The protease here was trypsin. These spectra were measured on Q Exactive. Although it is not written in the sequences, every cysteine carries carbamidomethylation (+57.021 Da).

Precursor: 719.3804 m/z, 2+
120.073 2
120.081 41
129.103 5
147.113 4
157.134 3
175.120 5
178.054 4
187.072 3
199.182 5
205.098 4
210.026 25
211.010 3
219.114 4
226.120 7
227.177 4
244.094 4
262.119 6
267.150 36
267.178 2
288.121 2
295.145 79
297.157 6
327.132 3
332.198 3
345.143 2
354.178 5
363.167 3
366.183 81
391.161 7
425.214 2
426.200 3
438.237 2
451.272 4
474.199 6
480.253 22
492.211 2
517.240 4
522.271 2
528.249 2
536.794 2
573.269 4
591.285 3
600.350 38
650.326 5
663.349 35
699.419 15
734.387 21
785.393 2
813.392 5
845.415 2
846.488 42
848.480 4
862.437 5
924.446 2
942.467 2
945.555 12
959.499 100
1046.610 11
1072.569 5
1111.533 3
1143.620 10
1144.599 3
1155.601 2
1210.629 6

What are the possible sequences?
FFALPQAPQQYK
How sure: 99%
Other possibilities: none close

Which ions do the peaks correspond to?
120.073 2 unknown
120.081 41 immonium F
129.103 5 y1-H2O+
147.113 4 y1+
157.134 3 unknown
175.120 5 unknown
178.054 4 unknown
187.072 3 unknown
199.182 5 unknown
205.098 4 unknown
210.026 25 unknown
211.010 3 unknown
219.114 4 FA internal
226.120 7 PQ internal
227.177 4 unknown
244.094 4 unknown
262.119 6 unknown
267.150 36 a2+
267.178 2 unknown
288.121 2 unknown
295.145 79 b2+
297.157 6 PQA internal
327.132 3 unknown
332.198 3 FAL internal
345.143 2 unknown
354.178 5 PQQ internal
363.167 3 unknown
366.183 81 b3+
391.161 7 unknown
425.214 2 QAPQ internal
426.200 3 unknown
438.237 2 y3+
451.272 4 unknown
474.199 6 unknown
480.253 22 y8++
492.211 2 unknown
517.240 4 PQQY internal
522.271 2 PQAPQ internal
528.249 2 unknown
536.794 2 y9++
573.269 4 unknown
591.285 3 unknown
600.350 38 unknown
650.326 5 PQAPQQ internal
663.349 35 y5+
699.419 15 unknown
734.387 21 y6+
785.393 2 unknown
813.392 5 unknown
845.415 2 y7-NH3+
846.488 42 unknown
848.480 4 unknown
862.437 5 unknown
924.446 2 unknown
942.467 2 y8-NH3+
945.555 12 unknown
959.499 100 y8+
1046.610 11 unknown
1072.569 5 unknown
1111.533 3 unknown
1143.620 10 y10+
1144.599 3 unknown
1155.601 2 unknown
1210.629 6 unknown

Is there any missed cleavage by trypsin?
None were missed.